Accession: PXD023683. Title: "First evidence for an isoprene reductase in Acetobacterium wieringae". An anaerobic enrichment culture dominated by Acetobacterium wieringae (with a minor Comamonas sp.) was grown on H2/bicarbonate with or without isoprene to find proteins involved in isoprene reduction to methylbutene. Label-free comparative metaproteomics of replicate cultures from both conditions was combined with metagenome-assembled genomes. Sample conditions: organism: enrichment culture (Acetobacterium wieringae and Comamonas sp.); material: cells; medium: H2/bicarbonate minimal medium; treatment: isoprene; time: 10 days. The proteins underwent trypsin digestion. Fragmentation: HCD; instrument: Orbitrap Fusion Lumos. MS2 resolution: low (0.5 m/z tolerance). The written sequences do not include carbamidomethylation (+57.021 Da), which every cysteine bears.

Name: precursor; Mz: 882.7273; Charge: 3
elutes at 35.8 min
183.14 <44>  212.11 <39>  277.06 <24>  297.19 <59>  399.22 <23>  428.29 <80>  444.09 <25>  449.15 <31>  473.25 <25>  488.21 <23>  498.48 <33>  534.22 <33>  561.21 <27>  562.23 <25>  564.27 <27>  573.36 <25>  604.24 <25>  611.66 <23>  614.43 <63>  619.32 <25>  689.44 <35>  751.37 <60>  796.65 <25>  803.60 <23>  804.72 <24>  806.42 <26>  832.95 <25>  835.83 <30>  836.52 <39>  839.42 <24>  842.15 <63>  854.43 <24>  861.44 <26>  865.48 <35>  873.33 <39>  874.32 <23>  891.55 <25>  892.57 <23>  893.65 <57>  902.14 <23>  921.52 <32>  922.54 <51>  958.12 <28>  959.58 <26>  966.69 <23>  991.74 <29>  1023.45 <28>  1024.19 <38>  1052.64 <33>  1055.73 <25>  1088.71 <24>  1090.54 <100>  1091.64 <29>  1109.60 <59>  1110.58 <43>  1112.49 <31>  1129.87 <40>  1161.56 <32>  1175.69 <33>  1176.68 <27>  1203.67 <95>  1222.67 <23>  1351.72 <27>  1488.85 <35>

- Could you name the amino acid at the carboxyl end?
  Arginine, symbol R.

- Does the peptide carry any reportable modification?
  Yes. Modification(s): oxidation on M12.

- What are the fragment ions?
  428.29 y4 | 614.43 y6 +GE | 751.37 y7 +H | 921.52 y9 +GI | 1052.64 y10 +M | 1109.60 y11 +G | 1222.67 y12 +I | 611.66 y12^2 | 1351.72 y13 +E | 835.83 y16^2 +GDM(+15.99) | 893.65 y17^2 +D | 958.12 y18^2 +E | 1023.45 y19^2 +M | 1161.56 y21^2 +FE | 212.11 b3 +GGP | 861.44 b8 | 854.43 b16-H2O^2 | 573.36 a6 | 1110.58 y11+i

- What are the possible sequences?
  GGPIFEMEDGDM(+15.99)EIGMGIHGEPGVR, almost certain

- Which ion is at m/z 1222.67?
  m/z 1222.67: y12, the last 12 residues (IGMGIHGEPGVR), charge 1+.

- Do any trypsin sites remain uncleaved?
  Zero missed sites.

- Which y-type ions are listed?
  y4, y6, y7, y9, y10, y11, y12, y13, y16, y17, y18, y19 and y21.

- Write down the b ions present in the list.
  b3 and b8.